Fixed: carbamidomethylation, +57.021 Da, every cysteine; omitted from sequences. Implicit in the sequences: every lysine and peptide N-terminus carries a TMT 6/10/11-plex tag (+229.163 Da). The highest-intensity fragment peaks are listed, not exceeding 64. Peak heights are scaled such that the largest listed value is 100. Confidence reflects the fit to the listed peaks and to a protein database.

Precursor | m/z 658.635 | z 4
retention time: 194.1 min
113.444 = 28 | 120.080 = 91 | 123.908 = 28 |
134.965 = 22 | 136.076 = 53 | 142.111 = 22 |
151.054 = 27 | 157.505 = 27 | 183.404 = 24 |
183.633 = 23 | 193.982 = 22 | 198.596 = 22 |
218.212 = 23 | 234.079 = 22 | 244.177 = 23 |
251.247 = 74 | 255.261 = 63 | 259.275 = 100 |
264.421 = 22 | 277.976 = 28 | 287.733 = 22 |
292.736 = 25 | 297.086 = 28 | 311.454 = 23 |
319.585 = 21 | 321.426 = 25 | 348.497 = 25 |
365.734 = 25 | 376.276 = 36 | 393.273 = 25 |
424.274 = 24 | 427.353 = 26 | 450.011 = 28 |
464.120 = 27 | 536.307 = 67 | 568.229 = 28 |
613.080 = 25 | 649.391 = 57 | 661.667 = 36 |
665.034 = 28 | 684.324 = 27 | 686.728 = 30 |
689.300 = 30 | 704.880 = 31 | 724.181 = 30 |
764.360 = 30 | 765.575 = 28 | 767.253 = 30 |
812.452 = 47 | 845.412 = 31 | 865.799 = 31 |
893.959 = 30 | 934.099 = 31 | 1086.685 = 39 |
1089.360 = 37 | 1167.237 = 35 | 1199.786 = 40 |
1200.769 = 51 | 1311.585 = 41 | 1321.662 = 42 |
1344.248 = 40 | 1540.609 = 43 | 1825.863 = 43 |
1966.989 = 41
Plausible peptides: {"KLGTEVLPQFFTYLCK": 0.90}
Mods: only the fixed ones | Theoretical neutral mass: 2630.5115 Da | Explained intensity: 19% | Cleavages seen: 6 of 15 | Neutral mass: 2630.511 Da | Order taken from the database: K1-V6, P8-T12
Peak identities: 120.080 immonium F; 136.076 immonium Y; 376.276 y1; 536.307 y2; 649.391 y3; 812.452 y4; 1086.685 b6; 1199.786 b7

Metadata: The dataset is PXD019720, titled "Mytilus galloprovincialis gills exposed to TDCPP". Source species: Mytilus galloprovincialis. Experimental condition: run type: fraction series; material: gills; mixed conditions: control, solvent control (acetone) and TDCPP 10 µg/L at 7 and 28 days; extract: high pH reversed-phase peptide fraction; fraction: fraction 8. Peptides were generated by digestion with trypsin. These spectra were measured on LTQ Orbitrap Elite.